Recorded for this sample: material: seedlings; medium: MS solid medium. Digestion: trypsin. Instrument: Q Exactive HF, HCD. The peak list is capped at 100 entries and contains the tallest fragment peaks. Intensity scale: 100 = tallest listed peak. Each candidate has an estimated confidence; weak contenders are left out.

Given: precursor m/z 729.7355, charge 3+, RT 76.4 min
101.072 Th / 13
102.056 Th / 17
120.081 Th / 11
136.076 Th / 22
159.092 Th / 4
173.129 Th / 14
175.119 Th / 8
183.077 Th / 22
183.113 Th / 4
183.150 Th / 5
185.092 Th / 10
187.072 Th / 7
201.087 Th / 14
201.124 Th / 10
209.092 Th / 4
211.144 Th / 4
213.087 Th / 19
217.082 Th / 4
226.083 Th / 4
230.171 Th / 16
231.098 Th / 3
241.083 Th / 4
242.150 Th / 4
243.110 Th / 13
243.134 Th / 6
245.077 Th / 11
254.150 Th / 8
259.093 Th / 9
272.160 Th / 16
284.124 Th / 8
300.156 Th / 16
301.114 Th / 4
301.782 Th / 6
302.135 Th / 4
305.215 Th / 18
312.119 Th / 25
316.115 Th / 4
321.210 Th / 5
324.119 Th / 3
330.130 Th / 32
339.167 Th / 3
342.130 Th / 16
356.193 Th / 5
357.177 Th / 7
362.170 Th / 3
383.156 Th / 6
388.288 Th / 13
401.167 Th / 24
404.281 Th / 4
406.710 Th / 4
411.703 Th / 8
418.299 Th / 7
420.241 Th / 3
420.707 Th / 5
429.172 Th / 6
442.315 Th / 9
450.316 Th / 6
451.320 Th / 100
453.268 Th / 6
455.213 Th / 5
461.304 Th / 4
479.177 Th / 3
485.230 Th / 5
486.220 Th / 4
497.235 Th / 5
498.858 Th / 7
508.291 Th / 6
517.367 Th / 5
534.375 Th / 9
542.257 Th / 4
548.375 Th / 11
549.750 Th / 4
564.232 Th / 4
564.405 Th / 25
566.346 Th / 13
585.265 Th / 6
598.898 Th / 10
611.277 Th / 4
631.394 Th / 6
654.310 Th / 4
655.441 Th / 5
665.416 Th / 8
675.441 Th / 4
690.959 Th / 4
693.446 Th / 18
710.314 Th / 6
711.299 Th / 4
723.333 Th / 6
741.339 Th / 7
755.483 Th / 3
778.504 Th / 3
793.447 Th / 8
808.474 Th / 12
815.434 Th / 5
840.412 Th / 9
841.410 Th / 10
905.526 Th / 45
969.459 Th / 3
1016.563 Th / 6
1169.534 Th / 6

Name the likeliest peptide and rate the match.
#1 (ac)-TGVGENQLISIQPDELK(tmtpro) (99%)

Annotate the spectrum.
451.320: y1, 564.405: y2, 693.446: y3, 808.474: y4, 905.526: y5, 453.268: y5^2, 201.087: b2, 300.156: b3, 357.177: b4, 486.220: b5, 841.410: b8, 675.441: y3-H2O, 1016.563: y6-NH3, 508.291: y6-H2O^2, 183.077: b2-H2O, 339.167: b4-H2O, 710.314: b7-H2O, 711.299: b7-NH3, 272.160: a3, 301.114: GEN internal, 324.119: PDE-H2O internal, 342.130: PDE internal, 356.193: NQL internal, 429.172: GENQ internal, 455.213: PDEL internal, 101.072: imm. Q, 102.056: imm. E, 305.215: intact tag
Probably mixed in: (tmtpro)-SDM(ox)SVEEAIELVDK(tmtpro), charge 3, m/z 730.39; its peaks: 566.346: y2, 654.310: b3, 665.416: y3, 741.339: b4, 778.504: y4, 840.412: b5, 969.459: b6, 1169.534: b8